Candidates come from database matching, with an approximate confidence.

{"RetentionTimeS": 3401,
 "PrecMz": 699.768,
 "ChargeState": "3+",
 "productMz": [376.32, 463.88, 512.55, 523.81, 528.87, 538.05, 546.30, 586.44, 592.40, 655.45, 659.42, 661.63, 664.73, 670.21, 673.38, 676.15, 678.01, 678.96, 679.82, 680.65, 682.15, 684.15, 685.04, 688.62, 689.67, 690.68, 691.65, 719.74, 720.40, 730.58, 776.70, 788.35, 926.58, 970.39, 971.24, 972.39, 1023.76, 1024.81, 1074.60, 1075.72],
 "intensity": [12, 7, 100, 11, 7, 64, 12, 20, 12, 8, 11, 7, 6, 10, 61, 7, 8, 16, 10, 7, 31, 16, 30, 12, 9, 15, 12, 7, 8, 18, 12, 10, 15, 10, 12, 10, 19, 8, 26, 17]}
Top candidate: [TMT6plex]-K[TMT6plex]EETQPPVALK[Acetyl]K[TMT6plex]
Confidence in the match: firm
Could also be: -
Modified residues: a TMT 6/10/11-plex tag on the N-terminus, a TMT 6/10/11-plex tag on K1, acetylation on K11 and a TMT 6/10/11-plex tag on K12
Bonds covered: 6 of 11
Taxon: Homo sapiens
Annotated peaks: 512.55 y7++, 538.05 b5++, 1074.60 b5, 586.44 b6++, 1023.76 y7, 730.58 y4, 1075.72 b5 isotope, 926.58 y6, 546.30 y2, 776.70 b10++, 376.32 y1, 659.42 y3, 1024.81 y7 isotope, 720.40 b9++, 463.88 y6++

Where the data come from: The sample is from Homo sapiens. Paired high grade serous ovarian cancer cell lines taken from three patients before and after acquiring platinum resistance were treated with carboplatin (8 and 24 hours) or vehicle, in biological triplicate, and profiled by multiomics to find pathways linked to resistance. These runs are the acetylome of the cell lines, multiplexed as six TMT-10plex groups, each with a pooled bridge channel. Conditions of this sample: material: cells; health: high grade serous ovarian cancer; extract: acetyl-lysine peptide enrichment (acetylome); multiplexed conditions: cell line pairs (platinum-sensitive and resistant), carboplatin 8 h, 24 h or vehicle, plus bridge channel. Proteolysis was carried out with trypsin. MS/MS on Orbitrap Fusion, fragmentation by CID. Fragment tolerance: 0.5 m/z.